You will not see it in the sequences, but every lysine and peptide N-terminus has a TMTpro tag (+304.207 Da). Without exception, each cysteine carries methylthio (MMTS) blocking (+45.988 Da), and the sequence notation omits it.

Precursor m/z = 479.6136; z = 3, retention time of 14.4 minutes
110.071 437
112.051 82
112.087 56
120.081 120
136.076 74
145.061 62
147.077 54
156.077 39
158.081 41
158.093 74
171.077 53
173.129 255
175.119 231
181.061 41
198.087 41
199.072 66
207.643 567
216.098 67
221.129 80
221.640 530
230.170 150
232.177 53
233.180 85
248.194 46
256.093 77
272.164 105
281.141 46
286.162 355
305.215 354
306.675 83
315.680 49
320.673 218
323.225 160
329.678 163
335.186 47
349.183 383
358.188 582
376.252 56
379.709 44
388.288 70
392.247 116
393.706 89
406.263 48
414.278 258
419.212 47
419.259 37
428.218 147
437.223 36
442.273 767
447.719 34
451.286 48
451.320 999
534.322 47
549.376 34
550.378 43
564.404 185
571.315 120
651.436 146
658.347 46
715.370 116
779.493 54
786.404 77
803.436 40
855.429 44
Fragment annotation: y1+ +K = 451.32, y2+ +I = 564.40, y3+ +S = 651.44, y5+ +GA = 779.49, b1+ +H = 442.27, b1++ = 221.64, b2+ +E = 571.32, b2++ = 286.16, b3+ +S = 658.35, b3++ = 329.68, b4+ +G = 715.37, b4++ = 358.19, b5+ +A = 786.40, b5++ = 393.71, b6++ +S = 437.22, b3-H2O++ = 320.67, b4-H2O++ = 349.18, b6-H2O+ = 855.43, b6-H2O++ = 428.22, a1+ = 414.28, SG internal = 145.06, SGA-H2O internal = 198.09, SGA internal = 216.10, imm(H) = 110.07, cleaved tag = 305.22
Best hit: HESGASIK 0.99
Modifications: only the fixed ones
Error: -6.3 ppm
Explained intensity: 65%
Backbone bonds with an ion: 7 of 7
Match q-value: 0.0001
Source protein: Heterogeneous nuclear ribonucleoprotein K (HNRNPK, P61978)
Taxon: Homo sapiens
Precursor neutral mass: 1435.819 Da

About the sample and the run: Sample origin: Homo sapiens. Conditions of this sample: strain: LNCaP; material: nuclear lysate. The enzyme used for digestion was trypsin. The mass spectrometer used was Orbitrap Exploris 480, with HCD as the fragmentation method.